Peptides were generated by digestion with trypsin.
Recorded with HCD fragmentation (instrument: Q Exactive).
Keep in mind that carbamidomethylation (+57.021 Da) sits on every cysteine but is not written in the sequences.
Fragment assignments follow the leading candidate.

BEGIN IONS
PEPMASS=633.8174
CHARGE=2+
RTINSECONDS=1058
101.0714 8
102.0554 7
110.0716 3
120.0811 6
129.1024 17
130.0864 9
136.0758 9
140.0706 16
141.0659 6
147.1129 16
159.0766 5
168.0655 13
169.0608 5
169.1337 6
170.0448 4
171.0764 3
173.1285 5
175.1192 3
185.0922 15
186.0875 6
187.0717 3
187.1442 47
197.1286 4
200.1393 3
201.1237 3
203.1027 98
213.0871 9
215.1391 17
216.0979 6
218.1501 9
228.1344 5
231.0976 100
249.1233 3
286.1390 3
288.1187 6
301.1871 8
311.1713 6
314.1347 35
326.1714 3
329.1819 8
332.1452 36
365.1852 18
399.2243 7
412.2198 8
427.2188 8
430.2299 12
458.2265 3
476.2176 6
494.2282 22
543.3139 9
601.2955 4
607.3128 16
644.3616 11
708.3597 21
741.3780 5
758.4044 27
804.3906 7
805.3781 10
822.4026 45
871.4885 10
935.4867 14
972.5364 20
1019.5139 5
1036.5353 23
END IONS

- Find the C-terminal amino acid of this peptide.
  K = lysine.

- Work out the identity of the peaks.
  147.1129 -> y1, 218.1501 -> y2, 365.1852 -> y3, 494.2282 -> y4, 607.3128 -> y5, 708.3597 -> y6, 822.4026 -> y7, 935.4867 -> y8, 1036.5353 -> y9, 231.0976 -> b2, 332.1452 -> b3, 129.1024 -> y1-H2O, 130.0864 -> y1-NH3, 200.1393 -> y2-H2O, 201.1237 -> y2-NH3, 301.1871 -> y3-CH4SO, 430.2299 -> y4-CH4SO, 476.2176 -> y4-H2O, 543.3139 -> y5-CH4SO, 644.3616 -> y6-CH4SO, 758.4044 -> y7-CH4SO, 804.3906 -> y7-H2O, 805.3781 -> y7-NH3, 871.4885 -> y8-CH4SO, 972.5364 -> y9-CH4SO, 1019.5139 -> y9-NH3, 213.0871 -> b2-H2O, 314.1347 -> b3-H2O, 427.2188 -> b4-H2O, 203.1027 -> a2, 187.1442 -> internal TL-CO, 197.1286 -> internal TL-H2O, 215.1391 -> internal TL, 216.0979 -> internal NT, 228.1344 -> internal LN, 311.1713 -> internal TLN-H2O, 329.1819 -> internal TLN, 458.2265 -> internal ETLN, 102.0554 -> immonium E

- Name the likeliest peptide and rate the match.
  TETLNTIEM[Oxidation]AK
Assignment confidence: firm